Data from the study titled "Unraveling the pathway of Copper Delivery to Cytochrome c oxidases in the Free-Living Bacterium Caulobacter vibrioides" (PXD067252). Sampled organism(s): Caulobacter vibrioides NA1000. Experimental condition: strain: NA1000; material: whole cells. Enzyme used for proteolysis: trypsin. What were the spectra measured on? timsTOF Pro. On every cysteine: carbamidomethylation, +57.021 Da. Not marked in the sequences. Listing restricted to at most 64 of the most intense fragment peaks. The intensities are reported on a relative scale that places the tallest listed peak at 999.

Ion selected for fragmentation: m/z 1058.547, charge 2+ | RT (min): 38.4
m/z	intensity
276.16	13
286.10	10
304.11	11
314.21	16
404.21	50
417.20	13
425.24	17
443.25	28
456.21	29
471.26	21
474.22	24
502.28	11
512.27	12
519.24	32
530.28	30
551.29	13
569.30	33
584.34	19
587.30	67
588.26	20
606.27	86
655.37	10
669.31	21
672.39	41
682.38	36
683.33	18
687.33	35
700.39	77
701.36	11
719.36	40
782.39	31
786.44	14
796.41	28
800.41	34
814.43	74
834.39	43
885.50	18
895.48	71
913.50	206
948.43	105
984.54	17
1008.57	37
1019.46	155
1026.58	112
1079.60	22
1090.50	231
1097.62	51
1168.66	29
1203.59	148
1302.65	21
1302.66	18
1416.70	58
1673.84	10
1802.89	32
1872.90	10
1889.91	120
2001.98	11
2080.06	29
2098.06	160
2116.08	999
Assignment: IISESGLNVIAANDLSDGAEK (0.99)
PTMs: none
Calculated monoisotopic mass: 2115.0695 Da
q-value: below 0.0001
Protein: Succinate--CoA ligase [ADP-forming] subunit beta (sucC, B8GYZ1)
Precursor neutral mass: 2115.079 Da
Order not fixed by the main ion series: G18-A19, E20-K21
Assigned peaks:
276.16  y_2
286.10  internal SES-H2O
304.11  internal SES
314.21  b_3
404.21  y_4
417.20  internal ISES
425.24  b_4-H2O
443.25  b_4
512.27  b_5-H2O
519.24  y_5
530.28  b_5
569.30  b_6-H2O
587.30  b_6
588.26  y_6-H2O
606.27  y_6
672.39  a_7
682.38  b_7-H2O
700.39  b_7
719.36  y_7
786.44  a_8
796.41  b_8-H2O
814.43  b_8
834.39  y_8
885.50  a_9
895.48  b_9-H2O
913.50  b_9
948.43  y_9
1008.57  b_10-H2O
1019.46  y_10
1026.58  b_10
1090.50  y_11
1097.62  b_11
1168.66  b_12
1203.59  y_12
1302.65  y_13
1416.70  y_14
1673.84  y_17
1802.89  y_18
1889.91  y_19
2116.08  precursor